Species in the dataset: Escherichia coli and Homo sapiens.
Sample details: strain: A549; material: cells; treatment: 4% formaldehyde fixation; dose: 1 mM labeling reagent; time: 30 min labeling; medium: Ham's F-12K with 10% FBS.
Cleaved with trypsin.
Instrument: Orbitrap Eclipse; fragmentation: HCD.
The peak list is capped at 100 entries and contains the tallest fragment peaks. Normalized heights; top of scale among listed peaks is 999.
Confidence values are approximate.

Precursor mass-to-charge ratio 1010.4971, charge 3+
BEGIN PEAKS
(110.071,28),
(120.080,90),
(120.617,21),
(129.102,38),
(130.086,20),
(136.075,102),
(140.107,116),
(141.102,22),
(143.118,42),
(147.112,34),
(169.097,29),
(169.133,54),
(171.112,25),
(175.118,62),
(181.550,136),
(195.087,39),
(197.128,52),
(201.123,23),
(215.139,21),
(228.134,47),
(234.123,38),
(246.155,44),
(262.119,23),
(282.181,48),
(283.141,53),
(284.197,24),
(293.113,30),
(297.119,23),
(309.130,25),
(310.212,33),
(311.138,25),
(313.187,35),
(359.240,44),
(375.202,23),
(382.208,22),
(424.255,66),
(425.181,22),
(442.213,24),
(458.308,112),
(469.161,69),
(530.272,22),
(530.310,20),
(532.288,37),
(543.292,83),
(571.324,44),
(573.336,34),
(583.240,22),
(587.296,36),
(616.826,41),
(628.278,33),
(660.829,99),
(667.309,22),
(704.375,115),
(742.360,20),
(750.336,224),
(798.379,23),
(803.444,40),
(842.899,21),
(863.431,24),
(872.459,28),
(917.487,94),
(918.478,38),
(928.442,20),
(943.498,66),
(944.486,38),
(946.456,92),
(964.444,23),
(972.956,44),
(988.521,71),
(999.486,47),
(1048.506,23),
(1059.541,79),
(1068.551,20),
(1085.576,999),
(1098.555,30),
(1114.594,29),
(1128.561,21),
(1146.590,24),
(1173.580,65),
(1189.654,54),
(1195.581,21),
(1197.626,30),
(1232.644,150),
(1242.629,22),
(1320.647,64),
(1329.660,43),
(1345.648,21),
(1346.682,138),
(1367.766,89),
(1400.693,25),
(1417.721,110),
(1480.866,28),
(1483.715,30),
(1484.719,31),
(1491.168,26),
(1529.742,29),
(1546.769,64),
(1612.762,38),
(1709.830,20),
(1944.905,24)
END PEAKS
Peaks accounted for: y10 at 1085.576; b6 at 750.336; y11 at 1232.644; y12 at 1346.682; y6 at 704.375; y4 at 458.308; y13 at 1417.721; immonium Y at 136.075; b11 2+ at 660.829; y8 at 917.487; b8 at 946.456; immonium F at 120.080; y10 2+ at 543.292; b9 at 1059.541; y9 at 988.521; b4 at 469.161; internal PVLN at 424.255; b10 at 1173.580; y14 at 1546.769; b11 at 1320.647; y1 at 175.118; internal PV-CO at 169.133; internal PAN at 283.141; internal PV at 197.128; internal PK[Propionyl] at 282.181; internal LN at 228.134; b16 2+ at 972.956; y3 at 359.240; y2 at 246.155; internal PVLNF at 571.324; y12-NH3 at 1329.660; y11 2+ at 616.826; y7 at 803.444; b2 at 195.087; b13 at 1612.762; internal NF-CO at 234.123; b10 2+ at 587.296; y5 at 573.336; internal PVL at 310.212; internal PANVMD at 628.278; b12 M+1 at 1484.719; internal YE at 293.113; b12 at 1483.715; internal PA at 169.097; y14-NH3 at 1529.742; immonium H at 110.071; b3 at 309.130; y13-NH3 at 1400.693; internal FY at 311.138; b16 at 1944.905; internal C[Carbamidomethyl]PK[Propionyl] at 442.213; internal VIA at 284.197; b16-NH3 2+ at 964.444; internal NF at 262.119; internal LNF at 375.202; internal PA-CO at 141.102; b9 2+ at 530.272; internal PANV at 382.208; internal NFY at 425.181; b8-H2O at 928.442; b12 2+ at 742.360; y15 at 1709.830; y10-NH3 at 1068.551
Interpretation: GHNC[Carbamidomethyl]PK[Propionyl]PVLNFYEANFPANVMDVIAR
Probability correct: 90%
PTMs: carbamidomethylation on C4 and propionylation on K6 | Molecular formula: C136H205N37O38S2 | Calculated monoisotopic mass: 3028.4688 Da | Cleavages seen: 22 of 25 | Order not fixed by the main ion series: G1-H2, P5-K6, P7-V8